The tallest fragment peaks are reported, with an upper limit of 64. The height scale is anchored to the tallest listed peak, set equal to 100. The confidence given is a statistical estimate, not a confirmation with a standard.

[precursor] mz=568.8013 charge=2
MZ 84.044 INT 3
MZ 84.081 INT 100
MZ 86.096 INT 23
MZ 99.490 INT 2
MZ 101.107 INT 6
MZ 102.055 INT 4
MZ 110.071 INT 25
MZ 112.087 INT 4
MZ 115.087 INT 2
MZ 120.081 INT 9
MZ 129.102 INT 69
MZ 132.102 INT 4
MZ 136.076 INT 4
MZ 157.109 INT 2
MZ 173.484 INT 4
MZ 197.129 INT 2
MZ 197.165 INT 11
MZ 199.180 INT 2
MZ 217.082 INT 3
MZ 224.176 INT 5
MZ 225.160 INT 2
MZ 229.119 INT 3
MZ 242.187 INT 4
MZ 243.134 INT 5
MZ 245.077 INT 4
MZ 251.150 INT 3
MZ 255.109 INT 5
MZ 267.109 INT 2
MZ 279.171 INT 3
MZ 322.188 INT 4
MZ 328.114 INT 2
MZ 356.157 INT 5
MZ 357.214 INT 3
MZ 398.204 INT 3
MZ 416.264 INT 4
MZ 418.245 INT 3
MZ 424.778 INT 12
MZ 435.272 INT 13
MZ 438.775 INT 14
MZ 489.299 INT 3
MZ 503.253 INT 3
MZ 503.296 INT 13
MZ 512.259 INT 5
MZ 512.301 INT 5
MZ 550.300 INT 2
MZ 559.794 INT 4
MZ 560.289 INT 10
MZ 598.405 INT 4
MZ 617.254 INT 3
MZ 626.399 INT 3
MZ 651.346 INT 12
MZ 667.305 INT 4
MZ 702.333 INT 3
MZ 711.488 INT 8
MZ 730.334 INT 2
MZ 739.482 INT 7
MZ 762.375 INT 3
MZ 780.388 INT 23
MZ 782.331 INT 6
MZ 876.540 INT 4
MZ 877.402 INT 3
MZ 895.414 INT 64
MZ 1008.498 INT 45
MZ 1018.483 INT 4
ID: KLDETDRFL
Conf.: 99%
Alternative assignments: nothing close
Elemental formula: C50H81N13O17 | Monoisotopic mass: 1135.5873 Da | Mass error: +0.6 ppm | Matched intensity: 58% | Bond coverage: 8 of 8 | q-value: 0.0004 | Residues whose order the peaks leave open: none
Fragment annotation: y1 at 132.10; y2 at 279.17; y3 at 435.27; y4 at 550.30; y5 at 651.35; y6 at 780.39; y7 at 895.41; y8 at 1008.50; b2 at 242.19; b3 at 357.21; b6 at 702.33; b8^2 at 503.25; y3-NH3 at 418.25; y6-H2O at 762.38; y7-H2O at 877.40; b2-H2O at 224.18; b2-NH3 at 225.16; a1 at 101.11; precursor-H2O^2 at 559.79; precursor-NH3^2 at 560.29; Imm-E-H2O at 84.04; Imm-K-NH3 at 84.08; Imm-L/I at 86.10; Imm-E at 102.06; Imm-R-NH3 at 112.09; Imm-F at 120.08

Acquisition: The sample analysed here came from Homo sapiens. Experimental condition: run type: fraction series; strain: SK-N-MC expressing HLA-A*02:01; material: cells; health: Ewing sarcoma; treatment: interferon gamma; dose: 100 IU/mL; time: 24 h; extract: HLA class I peptides (bb7.2 immunoprecipitation); fraction: 10. The experiment did not involve protease digestion of the sample. Run on Orbitrap Fusion, fragmented with HCD.